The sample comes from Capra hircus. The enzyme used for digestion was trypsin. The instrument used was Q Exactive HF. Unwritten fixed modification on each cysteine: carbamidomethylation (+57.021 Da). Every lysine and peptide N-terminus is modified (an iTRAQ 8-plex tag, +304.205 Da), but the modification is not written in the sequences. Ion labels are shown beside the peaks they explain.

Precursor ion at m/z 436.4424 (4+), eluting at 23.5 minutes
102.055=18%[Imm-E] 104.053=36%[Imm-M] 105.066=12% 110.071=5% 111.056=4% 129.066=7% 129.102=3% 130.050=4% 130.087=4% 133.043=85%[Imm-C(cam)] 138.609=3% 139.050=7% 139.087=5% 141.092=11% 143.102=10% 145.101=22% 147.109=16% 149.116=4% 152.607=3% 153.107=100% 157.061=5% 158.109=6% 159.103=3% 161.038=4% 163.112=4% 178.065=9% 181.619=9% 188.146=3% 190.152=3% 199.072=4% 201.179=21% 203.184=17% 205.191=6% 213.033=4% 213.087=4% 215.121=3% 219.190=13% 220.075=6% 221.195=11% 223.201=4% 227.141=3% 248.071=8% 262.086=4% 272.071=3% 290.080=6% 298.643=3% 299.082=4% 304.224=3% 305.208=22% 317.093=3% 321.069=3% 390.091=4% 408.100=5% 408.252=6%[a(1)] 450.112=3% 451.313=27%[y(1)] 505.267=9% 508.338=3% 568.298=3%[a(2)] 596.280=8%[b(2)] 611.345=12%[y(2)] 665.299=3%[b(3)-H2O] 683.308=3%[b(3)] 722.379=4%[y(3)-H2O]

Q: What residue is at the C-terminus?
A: The residue is lysine (K).

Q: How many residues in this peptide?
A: 8 residues.

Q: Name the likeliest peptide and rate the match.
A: MCSCCECK
Est. probability: 0.95

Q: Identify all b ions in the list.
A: b2 and b3.

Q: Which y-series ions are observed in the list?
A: y1 and y2.